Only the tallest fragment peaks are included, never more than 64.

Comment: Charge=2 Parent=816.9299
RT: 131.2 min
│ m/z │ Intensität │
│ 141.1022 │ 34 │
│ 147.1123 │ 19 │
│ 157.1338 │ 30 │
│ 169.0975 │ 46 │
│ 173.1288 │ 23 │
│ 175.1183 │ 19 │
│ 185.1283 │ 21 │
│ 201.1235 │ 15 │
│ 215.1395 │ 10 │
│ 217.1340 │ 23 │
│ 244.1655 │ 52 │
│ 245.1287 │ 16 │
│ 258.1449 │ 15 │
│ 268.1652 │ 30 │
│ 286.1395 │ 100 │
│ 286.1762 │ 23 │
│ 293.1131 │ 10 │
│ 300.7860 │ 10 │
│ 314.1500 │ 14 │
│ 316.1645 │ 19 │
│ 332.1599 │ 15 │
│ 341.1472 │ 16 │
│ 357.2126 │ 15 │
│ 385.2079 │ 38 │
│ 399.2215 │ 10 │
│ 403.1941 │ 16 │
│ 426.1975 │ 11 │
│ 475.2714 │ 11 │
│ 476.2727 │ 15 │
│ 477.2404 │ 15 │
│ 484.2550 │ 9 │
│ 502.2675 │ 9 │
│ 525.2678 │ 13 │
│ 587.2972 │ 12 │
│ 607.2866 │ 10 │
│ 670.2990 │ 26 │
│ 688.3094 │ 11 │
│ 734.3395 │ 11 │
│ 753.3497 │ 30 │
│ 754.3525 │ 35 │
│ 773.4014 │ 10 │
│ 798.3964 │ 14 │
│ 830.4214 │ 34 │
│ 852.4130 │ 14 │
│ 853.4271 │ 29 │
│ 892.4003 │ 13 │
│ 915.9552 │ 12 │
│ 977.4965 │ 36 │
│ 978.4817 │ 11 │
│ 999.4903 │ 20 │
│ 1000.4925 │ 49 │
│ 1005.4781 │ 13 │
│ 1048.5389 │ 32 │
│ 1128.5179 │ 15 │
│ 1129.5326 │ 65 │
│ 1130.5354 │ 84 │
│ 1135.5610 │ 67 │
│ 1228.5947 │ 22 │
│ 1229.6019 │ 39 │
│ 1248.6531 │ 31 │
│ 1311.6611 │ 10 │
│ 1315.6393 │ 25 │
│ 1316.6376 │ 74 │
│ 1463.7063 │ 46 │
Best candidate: ADVVISAFGSVLDDPK - 0.99
Mods: none
Theoretical neutral mass: 1631.8407 Da
Mass error: +2.8 ppm
Backbone bonds with an ion: 10 of 15
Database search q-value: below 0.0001
Species: Rattus norvegicus
Observed mass: 1631.845 Da
Marked peaks: 147.1123 [y1], 244.1655 [y2], 587.2972 [y5], 773.4014 [y7], 830.4214 [y8], 977.4965 [y9], 1048.5389 [y10], 1135.5610 [y11], 1248.6531 [y12], 286.1395 [b3], 385.2079 [b4], 258.1449 [a3], 357.2126 [a4]

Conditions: The sample was obtained from Rattus norvegicus. Recorded for this sample: strain: Sprague-Dawley; material: liver; treatment: none (standard diet alone); dose: 0 mg/kg body weight; medium: standard diet; time: 12 weeks. Protease used: trypsin. The spectra come from Q Exactive, and fragmentation was by HCD.